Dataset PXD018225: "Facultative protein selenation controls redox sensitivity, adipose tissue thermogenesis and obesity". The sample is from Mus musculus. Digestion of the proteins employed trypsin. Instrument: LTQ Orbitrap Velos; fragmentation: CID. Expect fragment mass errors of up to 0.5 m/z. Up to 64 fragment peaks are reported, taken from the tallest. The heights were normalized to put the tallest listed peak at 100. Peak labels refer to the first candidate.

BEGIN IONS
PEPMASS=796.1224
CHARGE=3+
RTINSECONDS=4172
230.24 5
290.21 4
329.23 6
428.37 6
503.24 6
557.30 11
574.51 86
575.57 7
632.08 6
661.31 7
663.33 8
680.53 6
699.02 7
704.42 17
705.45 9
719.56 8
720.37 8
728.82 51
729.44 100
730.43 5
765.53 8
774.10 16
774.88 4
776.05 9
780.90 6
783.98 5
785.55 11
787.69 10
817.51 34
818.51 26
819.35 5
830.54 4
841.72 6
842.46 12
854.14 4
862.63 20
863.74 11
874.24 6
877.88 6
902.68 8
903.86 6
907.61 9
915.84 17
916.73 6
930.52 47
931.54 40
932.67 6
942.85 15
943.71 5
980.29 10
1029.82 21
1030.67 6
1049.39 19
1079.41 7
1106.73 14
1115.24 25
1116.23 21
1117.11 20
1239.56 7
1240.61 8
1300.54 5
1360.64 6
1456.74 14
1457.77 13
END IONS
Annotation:
503.24 → y5+
661.31 → y7+
574.51 → y9++
632.08 → y10++
680.53 → y11++
1456.74 → y12+
728.82 → y12++
785.55 → y13++
842.46 → y14++
915.84 → y15++
980.29 → y16++
1029.82 → y17++
329.23 → b1+
428.37 → b2+
557.30 → b3+
704.42 → b4+
817.51 → b5+
930.52 → b6+
942.85 → b13++
1106.73 → b17++ or b8-H2O+
705.45 → b4+ isotope
1457.77 → y12+ isotope
Putative IDs:
#1 (tmt)-VVEFLLPPDK(tmt)ESAPSSGR: almost certain, 99%
Theoretical neutral mass: 2385.3310 Da | Matched intensity: 46% | Backbone bonds with an ion: 11 of 17 | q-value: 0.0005 | Protein: Perilipin-1 (Plin1, Q8CGN5) | Location: 187-204 | Observed mass: 2385.345 Da | Order not shown by the fragments: K10-E11, S12-A13, P14-R18